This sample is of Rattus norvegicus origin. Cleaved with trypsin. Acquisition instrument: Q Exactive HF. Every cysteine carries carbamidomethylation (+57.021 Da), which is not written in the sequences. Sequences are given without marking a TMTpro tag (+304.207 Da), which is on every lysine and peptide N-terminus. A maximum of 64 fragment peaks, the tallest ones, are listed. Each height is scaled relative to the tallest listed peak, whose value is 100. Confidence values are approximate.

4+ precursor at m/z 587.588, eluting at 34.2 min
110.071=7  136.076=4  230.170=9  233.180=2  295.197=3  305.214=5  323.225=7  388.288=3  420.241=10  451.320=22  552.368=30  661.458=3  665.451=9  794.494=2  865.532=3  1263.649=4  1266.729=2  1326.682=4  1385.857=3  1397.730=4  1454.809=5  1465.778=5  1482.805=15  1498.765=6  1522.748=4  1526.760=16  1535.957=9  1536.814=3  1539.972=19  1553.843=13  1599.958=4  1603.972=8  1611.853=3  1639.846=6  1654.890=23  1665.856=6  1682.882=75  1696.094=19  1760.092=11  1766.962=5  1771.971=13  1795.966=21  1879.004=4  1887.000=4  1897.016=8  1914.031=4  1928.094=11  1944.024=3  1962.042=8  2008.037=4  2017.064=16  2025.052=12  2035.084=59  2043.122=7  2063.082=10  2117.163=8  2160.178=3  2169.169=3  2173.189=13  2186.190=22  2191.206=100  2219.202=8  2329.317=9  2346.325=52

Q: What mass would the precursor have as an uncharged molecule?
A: Computed: 2346.323 Da. Method: (m/z − 1.00728) × 4.

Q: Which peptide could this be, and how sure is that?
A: DKREESEAELTK
Probability correct: 99%
Alternative assignments: none in contention

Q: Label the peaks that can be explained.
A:
m/z 1682.882: b9
m/z 552.368: y2
m/z 1654.890: a9
m/z 451.320: y1
m/z 1795.966: b10
m/z 1482.805: b7
m/z 1553.843: b8
m/z 1928.094: y11
m/z 420.241: b1
m/z 665.451: y3
m/z 1897.016: b11
m/z 1665.856: b9-NH3
m/z 1454.809: a7
m/z 1465.778: b7-NH3
m/z 305.214: whole tag
m/z 1879.004: b11-H2O
m/z 865.532: y5
m/z 1536.814: b8-NH3
m/z 794.494: y4
m/z 1266.729: b5

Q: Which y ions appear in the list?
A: y1, y2, y3, y4, y5 and y11.